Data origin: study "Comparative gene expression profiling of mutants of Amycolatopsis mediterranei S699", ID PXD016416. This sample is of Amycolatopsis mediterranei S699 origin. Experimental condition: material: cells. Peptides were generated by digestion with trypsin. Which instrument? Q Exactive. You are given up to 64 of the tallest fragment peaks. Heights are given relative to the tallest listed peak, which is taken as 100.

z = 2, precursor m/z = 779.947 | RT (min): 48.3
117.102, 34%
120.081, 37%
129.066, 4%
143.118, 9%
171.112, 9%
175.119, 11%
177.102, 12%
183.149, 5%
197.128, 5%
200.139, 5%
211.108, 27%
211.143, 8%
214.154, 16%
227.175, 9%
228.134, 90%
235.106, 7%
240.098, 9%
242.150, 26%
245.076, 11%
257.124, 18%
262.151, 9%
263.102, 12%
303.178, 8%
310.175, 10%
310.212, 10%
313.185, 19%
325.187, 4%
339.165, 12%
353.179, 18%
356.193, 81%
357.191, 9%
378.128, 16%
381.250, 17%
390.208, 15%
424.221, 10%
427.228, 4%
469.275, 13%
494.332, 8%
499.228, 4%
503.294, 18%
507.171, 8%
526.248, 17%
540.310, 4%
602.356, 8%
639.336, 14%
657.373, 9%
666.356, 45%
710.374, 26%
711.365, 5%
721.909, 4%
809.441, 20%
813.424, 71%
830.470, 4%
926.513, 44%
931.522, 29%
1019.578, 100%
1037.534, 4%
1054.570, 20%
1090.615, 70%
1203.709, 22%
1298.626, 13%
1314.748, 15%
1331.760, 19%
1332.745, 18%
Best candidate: VQQIAPIVALSEYK - 0.99
Modified residues: none; Chemical formula: C72H119N17O21; Intensity explained: 56%; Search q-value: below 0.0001; Stretches of unproven order: V1-Q2, P6-I7, S11-E12, Y13-K14
Peak annotations:
117.102, 34% = unknown
120.081, 37% = unknown
129.066, 4% = unknown
143.118, 9% = int. VA-CO
171.112, 9% = int. VA
175.119, 11% = unknown
177.102, 12% = unknown
183.149, 5% = int. PI-CO
197.128, 5% = unknown
200.139, 5% = a2
211.108, 27% = b2-NH3
211.143, 8% = int. PI
214.154, 16% = int. QI-CO
227.175, 9% = unknown
228.134, 90% = b2
235.106, 7% = unknown
240.098, 9% = unknown
242.150, 26% = int. QI
245.076, 11% = unknown
257.124, 18% = int. QQ
262.151, 9% = unknown
263.102, 12% = unknown
303.178, 8% = unknown
310.175, 10% = y2
310.212, 10% = int. PIV
313.185, 19% = int. QIA
325.187, 4% = unknown
339.165, 12% = b3-NH3
353.179, 18% = unknown
356.193, 81% = b3
357.191, 9% = unknown
378.128, 16% = unknown
381.250, 17% = int. APIV
390.208, 15% = unknown
424.221, 10% = unknown
427.228, 4% = unknown
469.275, 13% = b4
494.332, 8% = int. PIVAL
499.228, 4% = unknown
503.294, 18% = unknown
507.171, 8% = unknown
526.248, 17% = y4
540.310, 4% = b5
602.356, 8% = y11^2
639.336, 14% = y5
657.373, 9% = y12-H2O^2
666.356, 45% = unknown
710.374, 26% = y6
711.365, 5% = unknown
721.909, 4% = unknown
809.441, 20% = y7
813.424, 71% = unknown
830.470, 4% = unknown
926.513, 44% = unknown
931.522, 29% = unknown
1019.578, 100% = y9
1037.534, 4% = unknown
1054.570, 20% = unknown
1090.615, 70% = y10
1203.709, 22% = y11
1298.626, 13% = unknown
1314.748, 15% = unknown
1331.760, 19% = y12
1332.745, 18% = unknown